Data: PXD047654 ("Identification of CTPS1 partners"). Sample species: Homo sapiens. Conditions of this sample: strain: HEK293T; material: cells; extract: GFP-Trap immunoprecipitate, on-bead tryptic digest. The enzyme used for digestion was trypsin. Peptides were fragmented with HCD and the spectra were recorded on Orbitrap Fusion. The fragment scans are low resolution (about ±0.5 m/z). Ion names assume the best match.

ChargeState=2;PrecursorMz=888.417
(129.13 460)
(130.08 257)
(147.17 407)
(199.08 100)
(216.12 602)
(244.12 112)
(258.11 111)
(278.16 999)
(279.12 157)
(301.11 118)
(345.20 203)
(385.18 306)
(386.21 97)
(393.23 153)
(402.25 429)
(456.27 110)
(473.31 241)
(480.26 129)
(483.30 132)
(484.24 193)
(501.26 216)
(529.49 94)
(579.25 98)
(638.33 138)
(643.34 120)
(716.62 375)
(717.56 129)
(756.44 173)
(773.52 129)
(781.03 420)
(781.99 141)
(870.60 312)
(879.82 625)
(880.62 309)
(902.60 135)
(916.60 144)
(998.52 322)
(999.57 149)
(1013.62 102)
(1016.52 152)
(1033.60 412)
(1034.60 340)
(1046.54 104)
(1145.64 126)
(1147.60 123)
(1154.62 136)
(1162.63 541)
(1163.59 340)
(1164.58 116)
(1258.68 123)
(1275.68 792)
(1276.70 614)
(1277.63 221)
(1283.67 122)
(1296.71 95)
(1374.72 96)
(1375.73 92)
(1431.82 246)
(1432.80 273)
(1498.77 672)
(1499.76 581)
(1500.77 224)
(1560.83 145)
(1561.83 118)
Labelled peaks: 129.13 is y1-H2O | 147.17 is y1 | 199.08 is b2-NH3 | 216.12 is b2 | 278.16 is y2 | 345.20 is b3 | 385.18 is b4-NH3 | 386.21 is b4-NH3 isotope | 393.23 is y3 | 402.25 is b4 | 473.31 is a5 | 480.26 is y4 | 483.30 is b5-H2O | 484.24 is b5-NH3 | 501.26 is b5 | 638.33 is y10(2+) | 643.34 is y5 | 716.62 is y12(2+) | 781.03 is y13(2+) | 879.82 is p-H2O(2+) | 1016.52 is y8-NH3 | 1033.60 is y8 | 1034.60 is y8 isotope | 1046.54 is b9 | 1145.64 is y9-NH3 | 1162.63 is y9 | 1163.59 is y9 isotope | 1258.68 is y10-NH3 | 1275.68 is y10 | 1276.70 is y10 isotope | 1296.71 is b11 | 1374.72 is y11 | 1375.73 is y11 isotope | 1431.82 is y12 | 1432.80 is y12 isotope | 1498.77 is b13 | 1499.76 is b13 isotope | 1560.83 is y13 | 1561.83 is y13 isotope
Putative IDs:
1) TNEGVIEFRSYSDMK (confidence 99%)
Mods: none | Formula: C76H118N20O27S | Theoretical neutral mass: 1774.8196 Da | Intensity explained: 75% | Cleavages seen: 12 of 14 | Taxon: Homo sapiens | Stretches of unproven order: T1-N2, F8-R9